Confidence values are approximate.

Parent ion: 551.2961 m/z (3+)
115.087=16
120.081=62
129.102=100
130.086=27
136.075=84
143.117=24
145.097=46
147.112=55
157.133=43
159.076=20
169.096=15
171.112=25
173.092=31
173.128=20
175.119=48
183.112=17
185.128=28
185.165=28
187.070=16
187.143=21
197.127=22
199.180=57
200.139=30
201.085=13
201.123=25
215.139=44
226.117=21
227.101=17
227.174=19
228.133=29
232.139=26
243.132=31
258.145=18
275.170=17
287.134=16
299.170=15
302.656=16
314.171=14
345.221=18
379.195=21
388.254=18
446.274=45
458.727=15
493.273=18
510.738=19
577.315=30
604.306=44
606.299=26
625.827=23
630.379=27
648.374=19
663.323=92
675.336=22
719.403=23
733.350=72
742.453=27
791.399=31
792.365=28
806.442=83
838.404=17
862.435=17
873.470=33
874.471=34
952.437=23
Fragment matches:
  147.112 y(1) +K
  275.170 y(2) +Q
  388.254 y(3) +L
  648.374 y(5) +M[Oxidation]I
  719.403 y(6) +A
  806.442 y(7) +S
  379.195 b(3) +KYS
  604.306 b(5) +PQ
  302.656 b(5) 2+
  733.350 b(6) +E
  129.102 y(1)-H2O
  130.086 y(1)-NH3
  258.145 y(2)-NH3
  458.727 b(8)-NH3 2+
  136.075 imm(Y)
Peptide matches:
* KYSPQEISAM[Oxidation]ILQK | near certain
Mods: oxidation on M10
Elemental formula: C73H122N18O23S
Theoretical neutral mass: 1650.8651 Da
Matched intensity: 31%
Residues whose order the peaks leave open: K1-S3, P4-Q5, M10-I11
Further peaks fit a co-eluting peptide: KWYVVDAEGC[Carbamidomethyl]TLGR, 3+, precursor 551.94. Ions: y(1) 175.119, y(2) 232.139, y(3) 345.221, y(4) 446.274, b(4) 577.315, y(5) 606.299, y(6) 663.323, y(7) 792.365

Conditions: Proteolysis: trypsin.